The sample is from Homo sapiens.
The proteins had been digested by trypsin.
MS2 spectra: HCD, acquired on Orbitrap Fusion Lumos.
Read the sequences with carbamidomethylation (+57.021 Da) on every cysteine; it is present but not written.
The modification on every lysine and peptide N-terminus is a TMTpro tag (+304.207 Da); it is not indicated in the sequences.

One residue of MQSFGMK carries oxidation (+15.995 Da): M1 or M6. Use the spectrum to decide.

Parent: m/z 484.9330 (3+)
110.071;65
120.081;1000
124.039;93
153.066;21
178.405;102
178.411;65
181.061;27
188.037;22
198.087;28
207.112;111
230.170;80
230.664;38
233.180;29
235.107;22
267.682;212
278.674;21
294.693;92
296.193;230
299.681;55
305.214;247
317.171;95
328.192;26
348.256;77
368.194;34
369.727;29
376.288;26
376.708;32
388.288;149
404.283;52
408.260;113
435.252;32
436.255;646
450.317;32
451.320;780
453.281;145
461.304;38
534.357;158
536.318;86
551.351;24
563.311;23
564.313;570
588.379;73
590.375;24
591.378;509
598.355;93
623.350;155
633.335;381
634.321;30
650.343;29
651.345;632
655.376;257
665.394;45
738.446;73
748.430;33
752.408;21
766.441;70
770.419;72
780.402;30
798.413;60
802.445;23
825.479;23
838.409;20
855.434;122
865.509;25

The answer is M6, corresponding to MQSFGM(ox)K. Supporting ion data: b1 at 436.255, b2 at 564.313 and b3 at 651.345. Fit: M6, not M1.

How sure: almost certain
Fragment assignments: imm(F) 120.081, y1 451.320, b1 436.255, b3 651.345, b2 564.313, y3-CH4SO 591.378, b3-H2O 633.335, y3 655.376, whole tag 305.214, y3-CH4SO(2+) 296.193, y2-CH4SO(2+) 267.682, y2-CH4SO 534.357, a3 623.350, b5 855.434, a1 408.260, int(SF-CO) 207.112, y2 598.355, a2 536.318, y4-CH4SO 738.446, a4 770.419, b4 798.413, y2(2+) 299.681, b3-NH3 634.321, b4-H2O 780.402, y3(2+) 328.192, y4 802.445, y5-CH4SO 825.479, int(SF) 235.107, b5-NH3 838.409